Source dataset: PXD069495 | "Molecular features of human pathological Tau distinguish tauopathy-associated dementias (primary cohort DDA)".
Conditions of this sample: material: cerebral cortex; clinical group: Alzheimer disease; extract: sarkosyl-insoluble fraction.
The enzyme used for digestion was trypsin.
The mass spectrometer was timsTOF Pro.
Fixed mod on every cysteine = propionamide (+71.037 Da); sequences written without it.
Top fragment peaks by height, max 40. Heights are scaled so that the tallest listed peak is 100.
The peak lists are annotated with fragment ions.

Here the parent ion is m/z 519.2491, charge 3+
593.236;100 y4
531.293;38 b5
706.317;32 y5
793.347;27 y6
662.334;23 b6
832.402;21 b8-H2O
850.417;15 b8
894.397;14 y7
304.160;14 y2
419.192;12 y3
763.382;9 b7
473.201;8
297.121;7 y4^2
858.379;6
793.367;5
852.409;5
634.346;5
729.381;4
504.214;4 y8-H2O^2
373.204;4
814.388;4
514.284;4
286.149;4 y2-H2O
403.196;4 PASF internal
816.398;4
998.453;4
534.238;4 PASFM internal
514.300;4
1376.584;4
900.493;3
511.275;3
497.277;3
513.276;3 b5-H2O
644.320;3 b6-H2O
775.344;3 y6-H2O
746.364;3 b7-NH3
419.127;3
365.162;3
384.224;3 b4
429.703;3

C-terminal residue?
R, that is, arginine.

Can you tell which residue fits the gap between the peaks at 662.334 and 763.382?
The peaks are 101.048 apart, matching threonine (T) with residue mass 101.048.

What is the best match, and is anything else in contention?
KPASFMTSICDER - confident, 99%

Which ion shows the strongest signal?
The identity of the m/z 593.236 peak is y4: the last 4 residues (CDER), charge 1+.